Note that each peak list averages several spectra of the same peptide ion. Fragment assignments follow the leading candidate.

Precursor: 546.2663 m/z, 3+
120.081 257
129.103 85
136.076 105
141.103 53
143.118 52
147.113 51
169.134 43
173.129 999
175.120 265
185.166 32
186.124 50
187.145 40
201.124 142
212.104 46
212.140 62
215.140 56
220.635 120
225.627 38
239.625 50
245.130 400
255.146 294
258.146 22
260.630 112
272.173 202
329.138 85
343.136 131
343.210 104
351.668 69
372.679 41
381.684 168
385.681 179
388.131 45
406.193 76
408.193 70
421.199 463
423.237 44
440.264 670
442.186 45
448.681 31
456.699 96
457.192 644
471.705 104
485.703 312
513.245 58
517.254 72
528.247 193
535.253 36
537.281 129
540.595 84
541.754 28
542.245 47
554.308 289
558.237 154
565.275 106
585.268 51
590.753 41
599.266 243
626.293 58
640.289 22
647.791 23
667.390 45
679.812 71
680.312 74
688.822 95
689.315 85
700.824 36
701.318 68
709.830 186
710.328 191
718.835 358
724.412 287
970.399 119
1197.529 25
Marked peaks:
| m/z | ion |
|---|---|
| 175.12 | y1 +R |
| 272.17 | y2 +P |
| 343.21 | y3 +A |
| 440.26 | y4 +P |
| 220.64 | y4²⁺ |
| 554.31 | y5 +N |
| 667.39 | y6 +I |
| 724.41 | y7 +G |
| 626.29 | y11²⁺ |
| 718.84 | y13²⁺ +GQ |
| 517.25 | y14³⁺ +L |
| 201.12 | b2 +SL |
| 258.15 | b3 +G |
| 970.40 | b9 |
| 1197.53 | b11 +IN |
| 255.15 | y2-NH3 |
| 423.24 | y4-NH3 |
| 537.28 | y5-NH3 |
| 709.83 | y13-H2O²⁺ |
| 710.33 | y13-NH3²⁺ |
| 173.13 | a2 |
| 540.60 | precursor-NH3³⁺ |
| 212.10 | int NP |
| 120.08 | F immonium |
Best candidate: SLGQFNLDGINPAPR + a potassium ion in place of a proton (+37.956 Da) (site open), probability 0.99
Organism: Escherichia coli

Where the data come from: The biological material was derived from Escherichia coli. Frag. method: HCD.